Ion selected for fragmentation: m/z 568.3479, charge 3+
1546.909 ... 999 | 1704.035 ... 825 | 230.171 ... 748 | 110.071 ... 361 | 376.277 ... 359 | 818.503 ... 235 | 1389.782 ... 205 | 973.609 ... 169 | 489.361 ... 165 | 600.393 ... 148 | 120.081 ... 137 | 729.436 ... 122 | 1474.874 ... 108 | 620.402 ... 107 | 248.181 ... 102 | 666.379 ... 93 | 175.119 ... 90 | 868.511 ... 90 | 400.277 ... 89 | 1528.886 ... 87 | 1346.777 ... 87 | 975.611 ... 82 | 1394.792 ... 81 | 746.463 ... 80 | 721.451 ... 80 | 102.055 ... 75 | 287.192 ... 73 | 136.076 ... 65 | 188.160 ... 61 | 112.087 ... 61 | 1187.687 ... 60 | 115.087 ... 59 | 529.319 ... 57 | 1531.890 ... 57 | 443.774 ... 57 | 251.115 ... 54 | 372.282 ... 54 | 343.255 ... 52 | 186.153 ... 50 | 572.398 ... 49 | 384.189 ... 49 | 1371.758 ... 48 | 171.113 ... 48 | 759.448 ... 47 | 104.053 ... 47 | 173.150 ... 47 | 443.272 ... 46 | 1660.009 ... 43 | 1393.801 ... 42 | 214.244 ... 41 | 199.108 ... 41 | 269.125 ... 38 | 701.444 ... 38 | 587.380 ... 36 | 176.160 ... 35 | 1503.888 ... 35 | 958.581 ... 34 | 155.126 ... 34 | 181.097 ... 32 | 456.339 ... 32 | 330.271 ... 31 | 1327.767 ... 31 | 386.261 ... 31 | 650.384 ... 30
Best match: [TMT6plex]-GLSLERPTMIK[TMT6plex]
Reliability: 0.99
Alternative assignments: n/a
PTMs: a TMT 6/10/11-plex tag on the N-terminus and a TMT 6/10/11-plex tag on K11
Molecular formula: C70[13C]8H137N17[15N]2O20S
Theoretical neutral mass: 1702.0217 Da
Precursor mass error: +0.1 ppm
Bond coverage: 9 of 10
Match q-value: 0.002
Protein match: Phenylalanine--tRNA ligase alpha subunit (FARSA, Q9Y285)
Location: 458-468
Species: Homo sapiens
Observed mass: 1702.022 Da
Order taken from the database: S3-L4
Peak identities: {"376.277": "y1", "489.361": "y2", "620.402": "y3", "721.451": "y4", "818.503": "y5", "287.192": "b1", "400.277": "b2", "600.393": "b4", "729.436": "b5", "443.272": "b6++", "1327.767": "b10", "868.511": "b6-NH3", "372.282": "a2", "572.398": "a4", "701.444": "a5", "102.055": "imm(E)", "104.053": "imm(M)", "112.087": "imm(R-NH3)", "230.171": "cleaved tag"}

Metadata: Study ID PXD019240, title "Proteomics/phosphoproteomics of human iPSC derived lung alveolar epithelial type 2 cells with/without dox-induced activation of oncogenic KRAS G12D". The sample comes from Homo sapiens. Conditions of this sample: strain: iPSC line with NKX2-1 GFP and SFTPC tdTomato reporters; material: iPSC-derived alveolar epithelial type 2 cells; genotype: doxycycline-inducible KRAS G12D in AAVS1; extract: whole proteome; tmt mix: doxycycline vs vehicle. Peptides were generated by digestion with trypsin. Source instrument: Q Exactive HF-X. Note that fragments of known charge are reported as if singly charged.